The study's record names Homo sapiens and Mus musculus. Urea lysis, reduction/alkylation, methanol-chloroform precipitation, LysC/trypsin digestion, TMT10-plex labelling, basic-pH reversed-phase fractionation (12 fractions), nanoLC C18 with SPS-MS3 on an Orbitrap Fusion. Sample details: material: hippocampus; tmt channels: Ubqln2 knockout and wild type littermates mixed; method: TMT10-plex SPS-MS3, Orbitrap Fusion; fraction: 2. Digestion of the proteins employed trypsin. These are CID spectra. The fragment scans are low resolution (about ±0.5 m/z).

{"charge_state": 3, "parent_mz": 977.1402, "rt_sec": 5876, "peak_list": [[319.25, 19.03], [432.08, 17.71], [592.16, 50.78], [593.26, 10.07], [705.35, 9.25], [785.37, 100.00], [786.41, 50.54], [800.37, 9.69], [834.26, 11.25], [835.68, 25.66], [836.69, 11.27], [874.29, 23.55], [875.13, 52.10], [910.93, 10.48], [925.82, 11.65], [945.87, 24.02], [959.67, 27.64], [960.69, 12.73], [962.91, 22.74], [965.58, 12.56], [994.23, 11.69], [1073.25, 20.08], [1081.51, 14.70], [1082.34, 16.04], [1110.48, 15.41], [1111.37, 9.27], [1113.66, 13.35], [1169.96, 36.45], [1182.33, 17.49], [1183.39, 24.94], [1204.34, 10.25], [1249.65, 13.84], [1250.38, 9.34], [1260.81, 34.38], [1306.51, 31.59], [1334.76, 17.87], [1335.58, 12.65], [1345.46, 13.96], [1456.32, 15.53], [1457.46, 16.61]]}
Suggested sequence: (tmt)-QVTQVPVESC(cam)VQYTSC(cam)ELC(cam)LGSR - 99%
Calculated monoisotopic mass: 2928.3983 Da | Error: +0.2 ppm | Matched intensity: 57% | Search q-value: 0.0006 | Protein match: Plexin-A1 (Plxna1, P70206) | Position in protein: 504-526 | Species: Mus musculus | Measured neutral mass: 2928.399 Da
Fragment assignments: 319.25 [y(3)], 432.08 [y(4)], 592.16 [y(5)], 593.26 [y(5) iso1], 705.35 [y(6)], 785.37 [b(5)], 786.41 [b(5) iso1], 834.26 [y(7)], 874.29 [b(13)++], 994.23 [y(8)], 1073.25 [y(18)++], 1081.51 [y(9)], 1110.48 [b(8)], 1111.37 [b(8) iso1], 1169.96 [b(18)++], 1182.33 [y(10)], 1249.65 [b(19)++], 1306.51 [b(20)++], 1334.76 [b(21)++], 1345.46 [y(11)]